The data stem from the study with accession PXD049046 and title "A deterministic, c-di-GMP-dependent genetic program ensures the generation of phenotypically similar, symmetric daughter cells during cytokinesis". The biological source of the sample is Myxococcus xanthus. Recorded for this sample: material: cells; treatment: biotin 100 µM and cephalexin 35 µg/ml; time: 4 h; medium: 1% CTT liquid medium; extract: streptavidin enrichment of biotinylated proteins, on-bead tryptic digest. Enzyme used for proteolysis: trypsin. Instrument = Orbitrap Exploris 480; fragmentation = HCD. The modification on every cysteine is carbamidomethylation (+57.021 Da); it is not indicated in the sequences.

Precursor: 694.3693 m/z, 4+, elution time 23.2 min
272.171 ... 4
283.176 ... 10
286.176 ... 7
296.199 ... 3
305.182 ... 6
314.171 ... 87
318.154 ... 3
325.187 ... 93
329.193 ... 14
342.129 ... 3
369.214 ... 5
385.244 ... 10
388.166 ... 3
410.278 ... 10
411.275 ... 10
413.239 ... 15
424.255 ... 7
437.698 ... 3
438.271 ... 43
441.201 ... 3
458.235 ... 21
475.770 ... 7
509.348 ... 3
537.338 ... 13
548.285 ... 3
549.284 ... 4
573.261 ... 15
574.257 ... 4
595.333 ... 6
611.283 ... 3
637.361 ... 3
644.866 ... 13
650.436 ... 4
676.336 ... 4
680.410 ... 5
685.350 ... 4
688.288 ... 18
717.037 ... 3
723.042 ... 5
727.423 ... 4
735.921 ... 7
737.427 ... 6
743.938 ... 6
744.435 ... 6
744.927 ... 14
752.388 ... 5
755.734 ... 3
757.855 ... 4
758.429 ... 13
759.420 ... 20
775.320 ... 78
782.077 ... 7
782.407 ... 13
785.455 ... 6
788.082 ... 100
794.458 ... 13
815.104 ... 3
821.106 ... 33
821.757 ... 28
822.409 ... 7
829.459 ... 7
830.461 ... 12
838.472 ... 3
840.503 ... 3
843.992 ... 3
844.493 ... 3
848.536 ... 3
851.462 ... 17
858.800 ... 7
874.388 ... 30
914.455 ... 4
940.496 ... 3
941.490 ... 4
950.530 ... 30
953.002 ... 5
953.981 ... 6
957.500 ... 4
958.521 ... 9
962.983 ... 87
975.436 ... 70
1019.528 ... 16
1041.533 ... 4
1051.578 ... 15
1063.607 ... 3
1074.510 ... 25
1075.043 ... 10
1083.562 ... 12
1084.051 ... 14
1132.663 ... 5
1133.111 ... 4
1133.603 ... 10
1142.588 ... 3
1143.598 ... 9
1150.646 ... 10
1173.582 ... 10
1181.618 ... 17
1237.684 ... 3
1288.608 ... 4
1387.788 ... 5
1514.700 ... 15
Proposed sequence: AEIVPVQIPGKKPEDVVTVSDDEGPR
Confidence in the match: near certain, 99%
Calculated monoisotopic mass: 2773.4498 Da | Precursor error: -0.6 ppm | Intensity explained: 69% | Bond coverage: 21 of 25 | Neutral mass: 2773.448 Da
Peak assignments:
272.171,y2
283.176,int(PGK)
286.176,a3
296.199,int(VPV)
314.171,b3
325.187,int(PVQ)
329.193,y3
342.129,int(PED)
385.244,a4
388.166,y7^2
411.275,int(PGKK)
413.239,b4
424.255,int(VPVQ)
437.698,y8^2
438.271,int(PVQI)
441.201,y4-NH3
458.235,y4
573.261,y5
688.288,y6
737.427,b7
743.938,b14^2
744.435,b14^2 M+1
755.734,y21^3
757.855,y14^2
775.320,y7
788.082,y22^3
821.106,y23^3
858.800,y24^3
874.388,y8
914.455,y17^2
953.981,y18-H2O^2
962.983,y18^2
975.436,y9
1019.528,y19^2
1074.510,y10
1075.043,y20-NH3^2
1083.562,y20^2
1132.663,b11
1133.111,y21^2
1173.582,y11
1181.618,y22^2
1288.608,y12
1514.700,y14